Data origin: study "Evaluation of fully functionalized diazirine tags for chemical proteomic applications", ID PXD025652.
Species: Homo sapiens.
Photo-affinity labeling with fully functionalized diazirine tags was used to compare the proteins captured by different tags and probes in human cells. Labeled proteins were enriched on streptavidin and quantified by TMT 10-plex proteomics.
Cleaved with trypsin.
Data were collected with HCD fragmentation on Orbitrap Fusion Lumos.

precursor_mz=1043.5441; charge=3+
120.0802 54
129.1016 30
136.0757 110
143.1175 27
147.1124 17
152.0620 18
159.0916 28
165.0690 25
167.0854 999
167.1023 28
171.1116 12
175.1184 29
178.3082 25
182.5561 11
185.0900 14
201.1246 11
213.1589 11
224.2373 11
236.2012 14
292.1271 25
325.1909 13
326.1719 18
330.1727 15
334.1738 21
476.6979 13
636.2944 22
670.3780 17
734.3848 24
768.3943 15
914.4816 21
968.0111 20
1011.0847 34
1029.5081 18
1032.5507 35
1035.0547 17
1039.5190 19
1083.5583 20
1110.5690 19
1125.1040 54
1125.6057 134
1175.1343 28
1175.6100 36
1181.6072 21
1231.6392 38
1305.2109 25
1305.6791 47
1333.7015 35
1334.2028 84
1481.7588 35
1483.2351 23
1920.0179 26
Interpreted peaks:
| m/z | ion |
|---|---|
| 147.1124 | y1 +K |
| 968.0111 | y17(2+) |
| 1032.5507 | y18(2+) +Q[Deamidated] |
| 1125.6057 | y20(2+) +SV |
| 1175.1343 | y21(2+) +V |
| 1305.6791 | y23(2+) +FN |
| 1334.2028 | y24(2+) +G |
| 171.1116 | b2 +GL |
| 334.1738 | b3 +Y |
| 1181.6072 | b21(2+) |
| 129.1016 | y1-18 |
| 201.1246 | y2-17 |
| 1483.2351 | b27-17(2+) |
| 143.1175 | a2 |
| 120.0802 | F immonium |
| 136.0757 | Y immonium |
Peptide: GLYQGFNVSVQ[Deamidated]GIIIYRAAYFGIYDTAK
Estimated confidence: 0.65
Other contenders: GLYQGFNVSVQGIIIYRAAYFGIYDTAK selected as M+1 (confidence 0.15); GLYQGFN[Deamidated]VSVQGIIIYRAAYFGIYDTAK (confidence 0.05)
Protein: ADP/ATP translocase 2 (SLC25A5, P05141) | Protein positions: 172-199 | Protein's organism: Homo sapiens